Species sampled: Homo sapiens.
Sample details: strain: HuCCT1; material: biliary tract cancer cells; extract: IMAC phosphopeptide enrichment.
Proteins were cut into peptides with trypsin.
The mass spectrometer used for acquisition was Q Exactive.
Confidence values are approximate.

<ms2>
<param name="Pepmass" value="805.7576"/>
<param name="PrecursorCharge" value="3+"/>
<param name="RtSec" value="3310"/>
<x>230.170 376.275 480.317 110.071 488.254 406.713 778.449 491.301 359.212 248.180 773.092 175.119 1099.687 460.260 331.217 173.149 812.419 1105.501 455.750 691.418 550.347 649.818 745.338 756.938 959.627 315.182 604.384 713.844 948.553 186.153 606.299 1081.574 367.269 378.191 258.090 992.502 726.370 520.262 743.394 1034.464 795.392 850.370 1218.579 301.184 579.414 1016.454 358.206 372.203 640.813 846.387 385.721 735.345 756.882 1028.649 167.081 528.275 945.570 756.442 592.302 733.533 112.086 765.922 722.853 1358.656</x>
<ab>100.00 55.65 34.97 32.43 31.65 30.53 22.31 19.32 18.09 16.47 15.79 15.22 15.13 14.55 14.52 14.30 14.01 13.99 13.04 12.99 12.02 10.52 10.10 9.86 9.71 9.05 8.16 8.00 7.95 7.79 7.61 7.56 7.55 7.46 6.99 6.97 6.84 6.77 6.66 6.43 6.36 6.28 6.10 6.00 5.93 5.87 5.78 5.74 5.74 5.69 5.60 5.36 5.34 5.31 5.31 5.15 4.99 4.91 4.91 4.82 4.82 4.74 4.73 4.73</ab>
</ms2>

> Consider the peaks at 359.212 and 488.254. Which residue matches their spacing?
Between the peaks lies a gap of 129.042, matching glutamate (E), for which the residue mass is 129.043.

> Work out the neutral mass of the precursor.
2414.251 Da; that is (m/z − 1.00728) times 3.

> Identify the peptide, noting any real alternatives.
- [TMT6plex]-EEPC[Carbamidomethyl]TSTAIAS[Phospho]PEK[TMT6plex]K[TMT6plex]: 99%

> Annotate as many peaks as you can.
376.275 = y1; 733.533 = y2; 367.269 = y2(2+); 959.627 = y4; 480.317 = y4(2+); 359.212 = b1; 488.254 = b2; 745.338 = b4; 846.387 = b5; 1034.464 = b7; 1105.501 = b8; 1218.579 = b9; 1028.649 = y5-H3PO4; 1099.687 = y6-H3PO4; 550.347 = y6-H3PO4(2+); 1016.454 = b7-H2O; 331.217 = a1; 460.260 = a2; 773.092 = precursor-H3PO4(3+); 230.170 = tag ion

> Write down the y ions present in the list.
y1, y2 and y4.

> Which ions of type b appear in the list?
b1, b2, b4, b5, b7, b8 and b9.